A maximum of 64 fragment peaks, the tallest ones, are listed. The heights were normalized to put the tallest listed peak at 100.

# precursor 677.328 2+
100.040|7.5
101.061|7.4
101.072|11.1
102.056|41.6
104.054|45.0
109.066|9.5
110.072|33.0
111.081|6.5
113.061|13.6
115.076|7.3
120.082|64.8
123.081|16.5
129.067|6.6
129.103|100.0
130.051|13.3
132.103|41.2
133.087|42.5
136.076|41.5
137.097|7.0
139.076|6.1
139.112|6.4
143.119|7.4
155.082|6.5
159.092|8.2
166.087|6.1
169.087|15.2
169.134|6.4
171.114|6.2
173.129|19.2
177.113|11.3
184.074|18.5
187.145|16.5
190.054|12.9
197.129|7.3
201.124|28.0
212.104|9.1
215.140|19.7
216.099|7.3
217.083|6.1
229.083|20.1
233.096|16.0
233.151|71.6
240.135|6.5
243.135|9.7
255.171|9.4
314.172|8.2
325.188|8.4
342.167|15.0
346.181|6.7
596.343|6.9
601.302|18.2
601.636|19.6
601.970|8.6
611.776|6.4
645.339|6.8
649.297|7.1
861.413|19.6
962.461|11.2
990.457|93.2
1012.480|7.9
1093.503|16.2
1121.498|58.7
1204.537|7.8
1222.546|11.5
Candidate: (+42.01)-GELFRSEEMTL 99%
Mods: acetylation on the N-terminus | Elemental formula: C58H92N14O21S | Calculated mass: 1352.6282 Da | Bonds covered: 8 of 10 | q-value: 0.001 | Source protein: V-type proton ATPase 116 kDa subunit a 1 (Atp6v0a1, Q9Z1G4) | Species: Mus musculus | Observed mass: 1352.641 Da | Order taken from the database: F4-R5, S6-E7
Assigned peaks: {"990.457": "b8+", "233.151": "y2+", "120.082": "F immonium", "1121.498": "b9+", "104.054": "M immonium", "102.056": "E immonium", "132.103": "y1+", "229.083": "b2+", "215.140": "y2-H2O+", "861.413": "b7+", "1093.503": "a9+", "233.096": "int. MT", "342.167": "b3+", "1222.546": "b10+", "962.461": "a8+", "243.135": "int. EL", "314.172": "a3+", "1012.480": "y8+", "1204.537": "b10-H2O+", "100.040": "b1+", "645.339": "b5+", "346.181": "y3-H2O+", "611.776": "b10++", "217.083": "int. SE"}

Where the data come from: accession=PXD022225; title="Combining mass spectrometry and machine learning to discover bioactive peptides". Sample: Mus musculus. The sample: material: brain; strain: C57BL/KS; genotype: Lepr db/+; health: lean control; time: age 15 weeks. Digestion protocol: none (no protease). Fragmentation | HCD.